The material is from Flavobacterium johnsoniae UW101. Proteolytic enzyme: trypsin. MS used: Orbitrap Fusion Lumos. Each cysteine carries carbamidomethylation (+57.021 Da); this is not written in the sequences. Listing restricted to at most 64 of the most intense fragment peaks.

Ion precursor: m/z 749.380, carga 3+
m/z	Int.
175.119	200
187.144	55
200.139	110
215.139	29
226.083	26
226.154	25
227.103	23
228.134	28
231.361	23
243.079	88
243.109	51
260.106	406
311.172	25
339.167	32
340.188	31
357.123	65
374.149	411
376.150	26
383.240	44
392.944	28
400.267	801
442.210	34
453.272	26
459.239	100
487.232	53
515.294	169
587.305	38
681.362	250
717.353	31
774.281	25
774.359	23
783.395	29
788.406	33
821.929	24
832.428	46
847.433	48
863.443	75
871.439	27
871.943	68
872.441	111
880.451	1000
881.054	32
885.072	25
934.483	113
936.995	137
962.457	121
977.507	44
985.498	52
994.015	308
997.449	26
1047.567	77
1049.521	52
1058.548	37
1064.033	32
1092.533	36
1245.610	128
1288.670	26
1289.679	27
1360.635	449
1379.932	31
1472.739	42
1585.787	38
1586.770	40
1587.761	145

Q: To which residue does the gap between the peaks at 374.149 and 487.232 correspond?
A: That is a gap of 113.083, so it matches leucine or isoleucine (L/I) (residue mass 113.084).

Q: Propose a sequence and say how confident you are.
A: MQNIPSVDLRDFLSDDPKR (firm)

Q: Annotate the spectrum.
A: 175.119 y1 | 200.139 internal NI-CO | 226.154 internal PK | 228.134 internal NI | 243.079 b2-NH3 | 243.109 internal QN | 260.106 b2 | 357.123 b3-NH3 | 374.149 b3 | 383.240 y3-NH3 | 400.267 y3 | 459.239 a4 | 487.232 b4 | 515.294 y4 | 681.362 y11++ | 717.353 y6 | 788.406 y13++ | 871.439 y15-H2O++ | 871.943 y15-NH3++ | 872.441 y15-NH3++ iso1 | 880.451 y15++ | 936.995 y16++ | 977.507 y8 | 985.498 y17-NH3++ | 994.015 y17++ | 1092.533 y9

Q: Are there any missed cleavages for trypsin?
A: 2 found, after R10 and K18.

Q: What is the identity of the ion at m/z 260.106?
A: m/z 260.106 is labelled b2, which refers to the first 2 residues (MQ), charge 1+.

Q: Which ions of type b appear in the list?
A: b2, b3 and b4.

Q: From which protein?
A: 2OG-Fe(II) oxygenase (Fjoh_2839, A5FG14), residues 1 to 19.